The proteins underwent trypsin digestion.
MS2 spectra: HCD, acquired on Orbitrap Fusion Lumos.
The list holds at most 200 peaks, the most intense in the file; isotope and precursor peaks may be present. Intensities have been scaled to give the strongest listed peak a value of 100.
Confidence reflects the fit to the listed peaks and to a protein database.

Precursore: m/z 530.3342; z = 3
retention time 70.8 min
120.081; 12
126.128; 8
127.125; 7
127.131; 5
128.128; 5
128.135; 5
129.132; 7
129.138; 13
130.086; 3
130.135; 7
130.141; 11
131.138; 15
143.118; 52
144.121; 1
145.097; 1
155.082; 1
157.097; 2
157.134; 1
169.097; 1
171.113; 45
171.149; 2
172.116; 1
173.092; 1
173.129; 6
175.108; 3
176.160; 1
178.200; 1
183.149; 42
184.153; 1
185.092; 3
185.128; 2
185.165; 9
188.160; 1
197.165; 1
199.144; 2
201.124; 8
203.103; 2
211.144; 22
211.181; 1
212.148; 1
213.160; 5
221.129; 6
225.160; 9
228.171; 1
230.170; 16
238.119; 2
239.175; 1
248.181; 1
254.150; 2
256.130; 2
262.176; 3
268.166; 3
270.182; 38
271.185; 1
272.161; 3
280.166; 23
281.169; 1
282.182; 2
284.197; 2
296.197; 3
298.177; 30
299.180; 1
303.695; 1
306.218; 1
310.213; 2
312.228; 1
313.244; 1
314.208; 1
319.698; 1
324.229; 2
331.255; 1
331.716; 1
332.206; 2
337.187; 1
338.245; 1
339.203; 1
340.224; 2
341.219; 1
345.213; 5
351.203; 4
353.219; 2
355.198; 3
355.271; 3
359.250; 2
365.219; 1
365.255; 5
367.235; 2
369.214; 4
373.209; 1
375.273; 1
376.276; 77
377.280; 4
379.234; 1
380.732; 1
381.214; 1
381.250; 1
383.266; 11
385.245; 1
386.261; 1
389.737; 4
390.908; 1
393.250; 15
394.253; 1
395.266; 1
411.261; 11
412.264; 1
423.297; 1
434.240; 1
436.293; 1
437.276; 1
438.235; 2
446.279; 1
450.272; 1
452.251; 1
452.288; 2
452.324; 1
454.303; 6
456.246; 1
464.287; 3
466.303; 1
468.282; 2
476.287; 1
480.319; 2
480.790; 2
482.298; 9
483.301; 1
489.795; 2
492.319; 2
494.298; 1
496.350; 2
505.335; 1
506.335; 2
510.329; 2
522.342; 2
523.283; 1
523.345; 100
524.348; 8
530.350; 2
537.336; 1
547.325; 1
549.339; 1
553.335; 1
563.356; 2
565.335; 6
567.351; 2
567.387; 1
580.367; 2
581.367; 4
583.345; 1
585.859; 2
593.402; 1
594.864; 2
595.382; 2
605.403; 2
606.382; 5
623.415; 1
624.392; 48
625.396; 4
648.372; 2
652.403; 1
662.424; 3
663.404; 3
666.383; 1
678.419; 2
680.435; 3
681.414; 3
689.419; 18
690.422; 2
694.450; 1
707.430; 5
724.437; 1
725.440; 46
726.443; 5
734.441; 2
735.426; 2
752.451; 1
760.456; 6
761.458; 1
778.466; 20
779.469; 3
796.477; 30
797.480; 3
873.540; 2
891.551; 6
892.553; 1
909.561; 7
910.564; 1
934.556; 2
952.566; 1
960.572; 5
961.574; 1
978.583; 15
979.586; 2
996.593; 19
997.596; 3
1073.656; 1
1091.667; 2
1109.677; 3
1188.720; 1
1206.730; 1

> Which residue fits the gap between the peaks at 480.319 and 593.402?
The difference is 113.083, which corresponds to leucine or isoleucine (L/I), residue mass 113.084.

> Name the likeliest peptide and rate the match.
1) AVVLPISLATTFK[+229.1629]	confident, 99%

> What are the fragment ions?
y1 = 376.28; y2 = 523.35; y2++ = 262.18; y3 = 624.39; y4 = 725.44; y5 = 796.48; y6 = 909.56; y7 = 996.59; y8 = 1109.68; y9 = 1206.73; b2 = 171.11; b3 = 270.18; b4 = 383.27; b5 = 480.32; b6 = 593.40; b7 = 680.44; y1-NH3 = 359.25; y2-H2O = 505.34; y3-H2O = 606.38; y3-H2O++ = 303.70; y4-H2O = 707.43; y5-H2O = 778.47; y5-H2O++ = 389.74; y6-H2O = 891.55; y6-H2O++ = 446.28; y7-H2O = 978.58; y7-H2O++ = 489.80; y8-H2O = 1091.67; y9-H2O = 1188.72; y9-H2O++ = 594.86; b4-H2O = 365.26; b7-H2O = 662.42; a2 = 143.12; a4 = 355.27; a5 = 452.32; int AT-CO = 145.10; int AT-H2O = 155.08; int LA-CO = 157.13; int VV-CO = 171.15; int AT = 173.09; int IS-CO = 173.13; int TT-CO = 175.11; int LP-CO = 183.15; int TT-H2O = 185.09; int LA = 185.13; int VL-CO = 185.17; int VV = 199.14; int IS = 201.12; int TT = 203.10; int LP = 211.14; int VL = 213.16; int SLA-H2O = 254.15; int SLA = 272.16; int PIS-H2O = 280.17; int ISL-H2O = 296.20; int PIS = 298.18; int VLP = 310.21; int VVL = 312.23; int ISL = 314.21; int LPI = 324.23; int SLAT = 373.21; int ISLA = 385.25; int LPIS = 411.26; int VLPI = 423.30; int PISLA = 482.30; int PISLAT = 583.35; imm. F = 120.08; tag ion = 230.17; reporter ion = 126.13; reporter ion = 127.13; reporter ion = 127.13; reporter ion = 128.13; reporter ion = 128.14; reporter ion = 129.13; reporter ion = 129.14; reporter ion = 130.14; reporter ion = 130.14; reporter ion = 131.14; a2 isotope = 144.12; b2 isotope = 172.12; int LP-CO isotope = 184.15; int LP isotope = 212.15; b3 isotope = 271.19; int PIS-H2O isotope = 281.17; int PIS isotope = 299.18; y1 isotope = 377.28; int LPIS isotope = 412.26; int PISLA isotope = 483.30; y2 isotope = 524.35; y3 isotope = 625.40; y4 isotope = 726.44; y5-H2O isotope = 779.47; y5 isotope = 797.48; y6-H2O isotope = 892.55; y6 isotope = 910.56; y7-H2O isotope = 979.59; y7 isotope = 997.60

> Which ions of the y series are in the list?
y1, y2, y3, y4, y5, y6, y7, y8 and y9.

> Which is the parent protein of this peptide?
Cystathionine gamma-lyase (Cth, Q8VCN5), residues 35 to 47.